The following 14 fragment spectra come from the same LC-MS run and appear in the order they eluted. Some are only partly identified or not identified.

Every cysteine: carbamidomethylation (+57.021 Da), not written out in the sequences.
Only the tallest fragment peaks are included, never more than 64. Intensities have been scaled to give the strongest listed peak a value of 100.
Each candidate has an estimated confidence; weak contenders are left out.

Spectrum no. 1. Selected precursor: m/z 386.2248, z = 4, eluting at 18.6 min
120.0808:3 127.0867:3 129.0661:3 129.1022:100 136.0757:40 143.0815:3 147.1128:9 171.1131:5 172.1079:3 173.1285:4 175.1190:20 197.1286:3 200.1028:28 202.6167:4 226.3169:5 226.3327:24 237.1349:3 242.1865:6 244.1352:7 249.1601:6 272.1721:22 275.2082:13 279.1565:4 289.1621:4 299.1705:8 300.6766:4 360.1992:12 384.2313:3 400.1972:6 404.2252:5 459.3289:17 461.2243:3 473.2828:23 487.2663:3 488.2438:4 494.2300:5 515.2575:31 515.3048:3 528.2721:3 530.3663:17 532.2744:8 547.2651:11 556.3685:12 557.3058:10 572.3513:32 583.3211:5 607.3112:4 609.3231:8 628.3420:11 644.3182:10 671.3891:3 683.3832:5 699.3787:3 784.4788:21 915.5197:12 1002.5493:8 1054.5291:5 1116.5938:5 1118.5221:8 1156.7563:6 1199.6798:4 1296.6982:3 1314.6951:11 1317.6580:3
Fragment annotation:
ion	m/z
y1-H2O	129.1022
y8²⁺	473.2828
y2	275.2082
y1	147.1128
a2	173.1285
y12²⁺	671.3891
First choice: SLGEIPIVESEIKK (confidence 0.65)
Observed mass: 1540.870 Da
Likely interfering peptide: AQVLAGGR/2 at m/z 386.23, with y1 175.1190, b2 200.1028, y3 289.1621, b3 299.1705, y4 360.1992, y6 572.3513

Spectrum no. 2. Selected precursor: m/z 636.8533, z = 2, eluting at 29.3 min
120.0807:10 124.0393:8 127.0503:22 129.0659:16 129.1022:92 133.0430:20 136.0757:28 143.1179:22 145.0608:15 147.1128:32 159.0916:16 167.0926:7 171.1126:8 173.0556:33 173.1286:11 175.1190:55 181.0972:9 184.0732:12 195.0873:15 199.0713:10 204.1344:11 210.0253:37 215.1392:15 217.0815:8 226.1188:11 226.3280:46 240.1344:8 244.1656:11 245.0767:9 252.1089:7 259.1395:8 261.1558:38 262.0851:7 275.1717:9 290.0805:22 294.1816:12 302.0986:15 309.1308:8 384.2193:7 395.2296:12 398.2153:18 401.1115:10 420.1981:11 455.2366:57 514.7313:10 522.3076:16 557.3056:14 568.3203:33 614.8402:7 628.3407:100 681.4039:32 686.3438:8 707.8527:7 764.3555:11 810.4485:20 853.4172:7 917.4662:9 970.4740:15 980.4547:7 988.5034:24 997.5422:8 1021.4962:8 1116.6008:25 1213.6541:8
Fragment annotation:
ion	m/z
parent-NH3²⁺	628.3407
y1	175.1190
y10	1116.6008
y9	988.5034
immonium W	159.0916
int(AGP)	226.1188
y8	917.4662
b9	997.5422
y2-NH3	259.1395
b7²⁺	384.2193
First choice: RKAGPAWMVTR (confidence 0.99)
Theoretical neutral mass: 1271.6921 Da
Precursor mass error: -0.0 ppm
Bonds covered: 6 of 10
Observed mass: 1271.692 Da
Likely interfering peptide: GDECELLGHNK/2 at m/z 636.29, with y1 147.1128, b2 173.0556, y2 261.1558, b3 302.0986, y3 398.2153, y4 455.2366, y5 568.3203, y6 681.4039, y7 810.4485, y8 970.4740

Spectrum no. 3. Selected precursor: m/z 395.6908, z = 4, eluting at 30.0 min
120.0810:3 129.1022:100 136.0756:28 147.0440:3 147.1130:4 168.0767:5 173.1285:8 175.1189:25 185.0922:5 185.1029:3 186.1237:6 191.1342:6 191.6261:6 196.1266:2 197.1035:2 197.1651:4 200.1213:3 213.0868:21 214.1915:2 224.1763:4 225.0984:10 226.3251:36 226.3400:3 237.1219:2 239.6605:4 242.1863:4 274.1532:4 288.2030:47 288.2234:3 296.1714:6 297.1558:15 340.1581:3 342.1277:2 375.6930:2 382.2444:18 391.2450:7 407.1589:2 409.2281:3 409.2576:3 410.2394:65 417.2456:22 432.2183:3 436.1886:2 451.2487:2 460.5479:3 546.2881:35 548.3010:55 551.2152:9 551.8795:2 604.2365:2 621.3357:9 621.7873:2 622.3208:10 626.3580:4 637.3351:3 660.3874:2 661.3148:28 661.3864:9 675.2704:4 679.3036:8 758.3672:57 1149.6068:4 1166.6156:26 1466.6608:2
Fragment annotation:
ion	m/z
y1-H2O	129.1022
immonium Y	136.0756
y4	551.2152
y5	679.3036
a2	173.1285
y1	147.1130
y7²⁺	432.2183
y11³⁺	460.5479
y5²⁺	340.1581
y12	1466.6608
y10²⁺	621.7873
y3	436.1886
First choice: LSHYTDAIKDCEK (confidence 0.90)
Theoretical neutral mass: 1578.7348 Da
Precursor mass error: -0.5 ppm
Bonds covered: 8 of 12
Observed mass: 1578.734 Da

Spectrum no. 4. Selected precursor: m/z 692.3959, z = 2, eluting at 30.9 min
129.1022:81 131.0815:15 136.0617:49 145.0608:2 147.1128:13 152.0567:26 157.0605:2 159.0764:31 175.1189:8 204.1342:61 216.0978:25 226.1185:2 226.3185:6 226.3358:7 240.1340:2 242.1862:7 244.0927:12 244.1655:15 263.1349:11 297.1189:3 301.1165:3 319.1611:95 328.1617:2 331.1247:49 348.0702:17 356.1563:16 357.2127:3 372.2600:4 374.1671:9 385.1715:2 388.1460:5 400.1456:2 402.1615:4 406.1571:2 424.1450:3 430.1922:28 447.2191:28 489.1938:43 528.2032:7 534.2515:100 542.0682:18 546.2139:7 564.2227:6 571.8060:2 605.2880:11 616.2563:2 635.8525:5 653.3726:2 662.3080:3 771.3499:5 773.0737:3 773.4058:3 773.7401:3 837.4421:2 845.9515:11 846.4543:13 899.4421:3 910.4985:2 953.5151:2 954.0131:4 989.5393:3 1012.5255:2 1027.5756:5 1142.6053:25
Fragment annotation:
ion	m/z
y1-H2O	129.1022
y2	244.1655
y1	147.1128
y9	1027.5756
b3	357.2127
b2-H2O	240.1340
First choice: KEVINEVEKAPK (confidence 0.80); or KEVINEVEAKPK (confidence 0.05)
Observed mass: 1382.777 Da

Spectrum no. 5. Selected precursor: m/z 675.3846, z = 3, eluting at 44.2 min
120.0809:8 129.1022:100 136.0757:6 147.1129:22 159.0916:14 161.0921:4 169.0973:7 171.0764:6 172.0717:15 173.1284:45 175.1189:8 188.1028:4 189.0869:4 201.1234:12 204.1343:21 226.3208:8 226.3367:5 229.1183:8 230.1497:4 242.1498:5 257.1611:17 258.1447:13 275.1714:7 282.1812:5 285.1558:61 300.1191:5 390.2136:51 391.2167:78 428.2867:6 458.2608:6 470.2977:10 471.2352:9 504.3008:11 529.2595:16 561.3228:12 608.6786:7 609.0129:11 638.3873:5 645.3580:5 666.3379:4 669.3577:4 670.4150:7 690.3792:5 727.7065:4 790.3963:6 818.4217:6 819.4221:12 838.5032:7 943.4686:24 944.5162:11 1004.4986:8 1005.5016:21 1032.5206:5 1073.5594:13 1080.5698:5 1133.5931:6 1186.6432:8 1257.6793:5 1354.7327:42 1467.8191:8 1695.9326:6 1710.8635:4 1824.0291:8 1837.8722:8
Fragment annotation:
ion	m/z
y1-H2O	129.1022
a2	173.1284
y12	1354.7327
y1	147.1129
y2-H2O	257.1611
y2-NH3	258.1447
y9	1073.5594
b2	201.1234
y8	944.5162
y16³⁺ M+1	609.0129
int(KEVL)	470.2977
y10	1186.6432
y13	1467.8191
y16	1824.0291
y16³⁺	608.6786
b8	838.5032
y2	275.1714
b6	670.4150
y15	1695.9326
b4	458.2608
y5	645.3580
y11	1257.6793
int(LPA)	282.1812
y12-NH3²⁺	669.3577
First choice: TVKEVLPALEGNKEQIQK (confidence 0.99)
Theoretical neutral mass: 2023.1314 Da
Precursor mass error: +0.3 ppm
Bonds covered: 12 of 17
Observed mass: 2023.132 Da

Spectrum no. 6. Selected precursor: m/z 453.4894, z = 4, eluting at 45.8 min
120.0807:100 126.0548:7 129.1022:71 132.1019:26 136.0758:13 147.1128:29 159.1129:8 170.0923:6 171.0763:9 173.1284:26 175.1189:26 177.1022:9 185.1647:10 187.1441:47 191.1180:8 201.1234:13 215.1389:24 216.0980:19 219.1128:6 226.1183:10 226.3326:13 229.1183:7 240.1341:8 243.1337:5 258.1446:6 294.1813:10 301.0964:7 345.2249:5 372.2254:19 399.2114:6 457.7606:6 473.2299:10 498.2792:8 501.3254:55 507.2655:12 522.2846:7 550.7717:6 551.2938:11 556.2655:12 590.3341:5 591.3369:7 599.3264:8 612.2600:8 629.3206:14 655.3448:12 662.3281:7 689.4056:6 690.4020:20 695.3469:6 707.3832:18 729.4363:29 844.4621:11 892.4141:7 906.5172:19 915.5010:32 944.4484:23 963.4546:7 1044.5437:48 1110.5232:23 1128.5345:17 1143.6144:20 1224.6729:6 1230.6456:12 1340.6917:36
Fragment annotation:
ion	m/z
immonium F	120.0807
y1-H2O	129.1022
y1	147.1128
b2	216.0980
y5	655.3448
y2	294.1813
y10	1224.6729
First choice: SQLEEKANQKFDVFK (confidence 0.90)
Theoretical neutral mass: 1809.9261 Da
Precursor mass error: +1.3 ppm
Bonds covered: 5 of 14
Observed mass: 1809.928 Da

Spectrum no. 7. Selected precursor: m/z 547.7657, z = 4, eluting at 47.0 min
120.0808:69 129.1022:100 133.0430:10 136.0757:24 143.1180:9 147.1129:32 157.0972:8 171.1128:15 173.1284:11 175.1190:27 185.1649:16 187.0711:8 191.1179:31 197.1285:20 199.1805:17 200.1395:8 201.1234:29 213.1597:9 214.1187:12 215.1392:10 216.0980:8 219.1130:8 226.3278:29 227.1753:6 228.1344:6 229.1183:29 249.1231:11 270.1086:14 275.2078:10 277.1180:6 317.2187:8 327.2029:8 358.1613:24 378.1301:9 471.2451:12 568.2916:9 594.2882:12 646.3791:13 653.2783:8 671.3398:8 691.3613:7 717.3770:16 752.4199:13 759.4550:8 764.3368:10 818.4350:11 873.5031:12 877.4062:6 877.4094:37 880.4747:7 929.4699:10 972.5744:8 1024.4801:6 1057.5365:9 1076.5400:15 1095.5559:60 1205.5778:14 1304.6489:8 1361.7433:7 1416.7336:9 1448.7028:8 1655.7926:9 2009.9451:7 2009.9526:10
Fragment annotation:
ion	m/z
y1-H2O	129.1022
immonium F	120.0808
y1	147.1129
b2	229.1183
a2	201.1234
b3	358.1613
y9	1076.5400
y10	1205.5778
int(PGD)	270.1086
b4	471.2451
y10-H2O²⁺	594.2882
y2	275.2078
y8	929.4699
y11	1304.6489
y13	1448.7028
y6	691.3613
First choice: VEELPGDSGVEFTHDDSVKK (confidence 0.99)
Theoretical neutral mass: 2187.0332 Da
Precursor mass error: +0.2 ppm
Bonds covered: 11 of 19
Observed mass: 2187.034 Da
Likely interfering peptide: AFCDDAVGLK/2 at m/z 548.26, with b2 219.1130, y3 317.2187, y7 717.3770, y8 877.4094, y9 1024.4801

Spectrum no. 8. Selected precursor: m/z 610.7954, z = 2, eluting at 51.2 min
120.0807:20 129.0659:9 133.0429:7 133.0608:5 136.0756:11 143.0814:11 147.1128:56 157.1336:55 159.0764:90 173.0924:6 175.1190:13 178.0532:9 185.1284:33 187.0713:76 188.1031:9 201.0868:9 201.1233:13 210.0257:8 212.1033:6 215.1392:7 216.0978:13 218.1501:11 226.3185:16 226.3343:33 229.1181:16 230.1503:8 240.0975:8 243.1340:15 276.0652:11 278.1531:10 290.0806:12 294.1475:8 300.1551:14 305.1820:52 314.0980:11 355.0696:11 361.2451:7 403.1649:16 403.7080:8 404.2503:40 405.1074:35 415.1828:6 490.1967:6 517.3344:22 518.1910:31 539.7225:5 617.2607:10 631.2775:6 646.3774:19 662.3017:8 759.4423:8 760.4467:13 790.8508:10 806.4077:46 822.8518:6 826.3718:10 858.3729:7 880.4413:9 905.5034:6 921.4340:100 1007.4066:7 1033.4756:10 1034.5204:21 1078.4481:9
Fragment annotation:
ion	m/z
y8	921.4340
a2	159.0764
b2	187.0713
y1	147.1128
int(AL-CO)	157.1336
y3	305.1820
y7	806.4077
y4	404.2503
int(DCE)	405.1074
int(AL)	185.1284
int(LDCE)	518.1910
y5	517.3344
y9	1034.5204
y6	646.3774
int(LD)	229.1181
int(CEI)	403.1649
int(EI)	243.1340
b3	300.1551
y2-NH3	201.1233
int(CE)	290.0806
y2	218.1501
int(DC)	276.0652
y7²⁺	403.7080
immonium C(cam)	133.0429
int(EI-CO)	215.1392
b4	415.1828
First choice: DALDCEIVSAK (confidence 0.99)
Theoretical neutral mass: 1219.5755 Da
Precursor mass error: +0.6 ppm
Bonds covered: 9 of 10
Observed mass: 1219.576 Da

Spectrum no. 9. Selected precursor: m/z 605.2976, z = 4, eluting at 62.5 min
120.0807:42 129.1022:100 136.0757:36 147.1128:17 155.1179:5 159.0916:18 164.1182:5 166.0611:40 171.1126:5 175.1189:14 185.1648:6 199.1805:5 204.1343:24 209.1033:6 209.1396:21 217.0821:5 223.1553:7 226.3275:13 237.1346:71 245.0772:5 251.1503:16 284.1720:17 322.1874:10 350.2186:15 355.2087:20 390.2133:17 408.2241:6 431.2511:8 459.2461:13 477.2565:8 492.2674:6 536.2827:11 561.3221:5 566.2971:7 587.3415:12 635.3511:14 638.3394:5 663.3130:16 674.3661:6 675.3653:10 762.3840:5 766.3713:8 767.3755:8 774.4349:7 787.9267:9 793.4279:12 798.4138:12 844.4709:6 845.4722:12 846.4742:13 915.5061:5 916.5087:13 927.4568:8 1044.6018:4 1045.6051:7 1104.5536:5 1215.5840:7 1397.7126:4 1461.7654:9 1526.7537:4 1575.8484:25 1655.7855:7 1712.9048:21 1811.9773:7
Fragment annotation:
ion	m/z
y1-H2O	129.1022
immonium F	120.0807
immonium Y	136.0757
y3-H2O	390.2133
y1	147.1128
y5	635.3511
y6	798.4138
y4	536.2827
y7	927.4568
b11	1215.5840
y3	408.2241
b2	171.1126
First choice: LGKADETKDEQFEEYVQNFK (confidence 0.90)
Theoretical neutral mass: 2417.1387 Da
Precursor mass error: +9.3 ppm
Bonds covered: 8 of 19
Observed mass: 2417.161 Da

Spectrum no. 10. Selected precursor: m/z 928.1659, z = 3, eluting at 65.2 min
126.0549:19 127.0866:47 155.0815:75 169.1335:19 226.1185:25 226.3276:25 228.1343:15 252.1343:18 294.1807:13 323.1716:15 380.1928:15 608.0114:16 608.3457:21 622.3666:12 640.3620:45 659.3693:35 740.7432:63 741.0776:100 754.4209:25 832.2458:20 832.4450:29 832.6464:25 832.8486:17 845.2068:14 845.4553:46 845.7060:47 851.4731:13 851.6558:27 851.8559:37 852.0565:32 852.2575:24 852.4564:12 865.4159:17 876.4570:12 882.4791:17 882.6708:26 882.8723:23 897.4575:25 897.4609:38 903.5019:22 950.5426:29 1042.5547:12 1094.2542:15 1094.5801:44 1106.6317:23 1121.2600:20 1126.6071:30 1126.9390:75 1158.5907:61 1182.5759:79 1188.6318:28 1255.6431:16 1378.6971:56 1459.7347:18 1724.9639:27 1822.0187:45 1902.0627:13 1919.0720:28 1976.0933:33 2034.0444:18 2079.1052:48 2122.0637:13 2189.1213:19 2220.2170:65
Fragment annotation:
ion	m/z
y11	1182.5759
y13	1378.6971
y8	897.4609
b11	950.5426
b9	754.4209
b13	1106.6317
b10	851.4731
First choice: KAVQGGAAAPVVGAVQPVPGMPPMTQAPR (confidence 0.90)
Theoretical neutral mass: 2781.4782 Da
Precursor mass error: -0.8 ppm
Bonds covered: 7 of 28
Observed mass: 2781.476 Da

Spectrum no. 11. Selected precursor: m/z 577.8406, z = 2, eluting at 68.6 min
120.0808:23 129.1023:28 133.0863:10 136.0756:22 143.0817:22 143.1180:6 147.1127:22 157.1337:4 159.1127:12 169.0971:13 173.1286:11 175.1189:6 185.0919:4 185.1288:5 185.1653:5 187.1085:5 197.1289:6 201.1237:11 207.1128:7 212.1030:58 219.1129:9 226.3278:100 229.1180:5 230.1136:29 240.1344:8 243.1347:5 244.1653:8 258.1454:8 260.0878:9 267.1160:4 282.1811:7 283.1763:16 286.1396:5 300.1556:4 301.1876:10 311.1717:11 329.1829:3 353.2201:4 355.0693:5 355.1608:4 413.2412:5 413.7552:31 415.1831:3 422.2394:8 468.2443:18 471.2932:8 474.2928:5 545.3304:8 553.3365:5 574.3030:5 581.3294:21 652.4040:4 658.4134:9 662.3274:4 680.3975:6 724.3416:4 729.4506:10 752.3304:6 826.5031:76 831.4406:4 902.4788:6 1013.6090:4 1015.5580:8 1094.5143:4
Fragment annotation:
ion	m/z
y8	826.5031
b3-H2O	212.1030
y8²⁺	413.7552
b3	230.1136
y1-H2O	129.1023
b2	143.0817
y1	147.1127
int(PALADL)	581.3294
int(PALAD)	468.2443
b4-H2O	311.1717
a4	301.1876
y7	729.4506
y6	658.4134
int(ASV-H2O)	240.1344
y5	545.3304
int(ASV)	258.1454
int(PAL)	282.1811
int(LADL)	413.2412
y4	474.2928
int(LAD)	300.1556
int(PALA)	353.2201
b4	329.1829
First choice: AASVPALADLVK (confidence 0.99)
Theoretical neutral mass: 1153.6707 Da
Precursor mass error: -3.5 ppm
Bonds covered: 8 of 11
Observed mass: 1153.667 Da

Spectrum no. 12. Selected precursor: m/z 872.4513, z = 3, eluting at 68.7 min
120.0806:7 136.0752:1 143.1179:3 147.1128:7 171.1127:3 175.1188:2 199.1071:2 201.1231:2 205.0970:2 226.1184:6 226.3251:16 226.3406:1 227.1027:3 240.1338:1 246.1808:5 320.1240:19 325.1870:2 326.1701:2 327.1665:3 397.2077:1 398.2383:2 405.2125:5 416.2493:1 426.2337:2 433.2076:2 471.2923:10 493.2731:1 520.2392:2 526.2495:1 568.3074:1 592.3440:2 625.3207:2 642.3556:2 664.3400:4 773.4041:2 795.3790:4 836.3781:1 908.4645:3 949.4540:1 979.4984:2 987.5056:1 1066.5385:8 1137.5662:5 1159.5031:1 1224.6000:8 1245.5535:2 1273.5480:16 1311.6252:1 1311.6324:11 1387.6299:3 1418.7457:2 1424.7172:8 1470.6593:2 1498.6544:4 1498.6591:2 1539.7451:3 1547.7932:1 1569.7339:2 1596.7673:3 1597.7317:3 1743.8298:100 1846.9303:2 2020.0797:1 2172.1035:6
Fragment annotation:
ion	m/z
y1	147.1128
y21	2172.1035
b4-H2O	327.1665
b2	171.1127
a2	143.1179
y18	1846.9303
b5-H2O	426.2337
y2-NH3	201.1231
y14	1418.7457
y10	987.5056
b3-H2O	240.1338
y15	1547.7932
First choice: GLSSVPEVAEVETTTKADQGLDVAAK (confidence 0.90)
Theoretical neutral mass: 2614.3338 Da
Precursor mass error: -0.6 ppm
Bonds covered: 7 of 25
Observed mass: 2614.332 Da

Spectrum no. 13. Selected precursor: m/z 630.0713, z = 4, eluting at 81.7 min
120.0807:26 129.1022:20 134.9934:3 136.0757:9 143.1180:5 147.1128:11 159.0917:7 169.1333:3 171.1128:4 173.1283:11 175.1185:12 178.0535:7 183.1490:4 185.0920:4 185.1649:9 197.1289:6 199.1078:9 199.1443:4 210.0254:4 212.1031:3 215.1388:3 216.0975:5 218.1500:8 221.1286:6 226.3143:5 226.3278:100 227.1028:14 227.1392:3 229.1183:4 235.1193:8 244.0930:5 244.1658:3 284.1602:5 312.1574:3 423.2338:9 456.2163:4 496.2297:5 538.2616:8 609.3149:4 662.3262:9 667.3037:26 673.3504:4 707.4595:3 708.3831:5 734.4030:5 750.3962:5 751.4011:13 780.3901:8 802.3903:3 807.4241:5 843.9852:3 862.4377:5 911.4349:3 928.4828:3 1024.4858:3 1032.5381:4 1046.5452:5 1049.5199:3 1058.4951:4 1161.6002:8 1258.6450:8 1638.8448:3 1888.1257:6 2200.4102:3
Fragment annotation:
ion	m/z
immonium F	120.0807
y5	667.3037
y1	175.1185
y3	423.2338
b10-H2O	1161.6002
b2	235.1193
y4	538.2616
y6	780.3901
b6	708.3831
b4	496.2297
b5	609.3149
First choice: HPNFLVVEKDTTINEIEDTFR (confidence 0.90)
Theoretical neutral mass: 2516.2547 Da
Precursor mass error: +0.5 ppm
Bonds covered: 9 of 20
Observed mass: 2516.256 Da

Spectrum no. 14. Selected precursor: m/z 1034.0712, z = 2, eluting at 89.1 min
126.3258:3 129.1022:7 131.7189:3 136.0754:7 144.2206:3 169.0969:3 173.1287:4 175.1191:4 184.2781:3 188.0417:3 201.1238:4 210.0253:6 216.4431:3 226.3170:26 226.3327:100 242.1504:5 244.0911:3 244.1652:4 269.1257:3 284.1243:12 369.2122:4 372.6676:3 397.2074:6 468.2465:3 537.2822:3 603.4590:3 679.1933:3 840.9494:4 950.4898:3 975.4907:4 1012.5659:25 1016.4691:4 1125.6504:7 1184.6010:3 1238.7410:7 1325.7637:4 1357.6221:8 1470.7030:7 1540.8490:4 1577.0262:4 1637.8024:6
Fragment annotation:
ion	m/z
y9	1012.5659
y1-H2O	129.1022
y10	1125.6504
y11	1238.7410
y15	1540.8490
y12	1325.7637
y2	244.1652
First choice: LGLQDGSASLLPEQLLSTPK (confidence 0.90)
Theoretical neutral mass: 2066.1259 Da
Precursor mass error: +0.9 ppm
Bonds covered: 6 of 19
Observed mass: 2066.128 Da

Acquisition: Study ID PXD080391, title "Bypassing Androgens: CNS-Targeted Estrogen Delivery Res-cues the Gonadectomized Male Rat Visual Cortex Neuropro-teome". The sample analysed here came from Rattus norvegicus. The sample: strain: Brown Norway; material: visual cortex. The digest was prepared with trypsin. Spectra from Orbitrap Exploris 480.